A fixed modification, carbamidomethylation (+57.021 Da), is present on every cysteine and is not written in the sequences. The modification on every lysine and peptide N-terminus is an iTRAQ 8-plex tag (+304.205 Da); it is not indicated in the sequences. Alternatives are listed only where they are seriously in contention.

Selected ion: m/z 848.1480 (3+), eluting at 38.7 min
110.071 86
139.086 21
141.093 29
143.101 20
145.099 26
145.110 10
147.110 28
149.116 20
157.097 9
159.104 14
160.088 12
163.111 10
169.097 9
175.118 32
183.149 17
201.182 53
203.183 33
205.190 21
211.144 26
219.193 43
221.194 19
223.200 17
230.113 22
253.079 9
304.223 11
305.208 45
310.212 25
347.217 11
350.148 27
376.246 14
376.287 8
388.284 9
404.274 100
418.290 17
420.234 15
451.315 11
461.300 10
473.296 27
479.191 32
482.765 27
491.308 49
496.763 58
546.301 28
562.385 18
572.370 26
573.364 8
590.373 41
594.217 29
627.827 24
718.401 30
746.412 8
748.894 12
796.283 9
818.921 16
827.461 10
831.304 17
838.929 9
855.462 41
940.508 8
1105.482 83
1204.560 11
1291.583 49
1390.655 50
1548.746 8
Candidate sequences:
1. ALNDHHVYLEGTLLKPN (0.99)
Formula: C101[13C]14H184N30[15N]2O32; Intensity explained: 21%; Backbone bonds with an ion: 8 of 16; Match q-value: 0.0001
What each peak is: y2 230.11 | b1 376.25 | b4 718.40 | b5 855.46 | b6 2+ 496.76 | b7 2+ 546.30 | b8 2+ 627.83 | b10 2+ 748.89 | b12-H2O 2+ 818.92 | a5 827.46 | immonium H 110.07

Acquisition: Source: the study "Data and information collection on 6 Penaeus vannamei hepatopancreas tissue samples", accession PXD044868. Sample species: Penaeus vannamei. Recorded for this sample: material: hepatopancreas; treatment: white spot syndrome virus infection; time: 12 h post infection. The peptides come from proteins digested with trypsin. MS used: Q Exactive HF.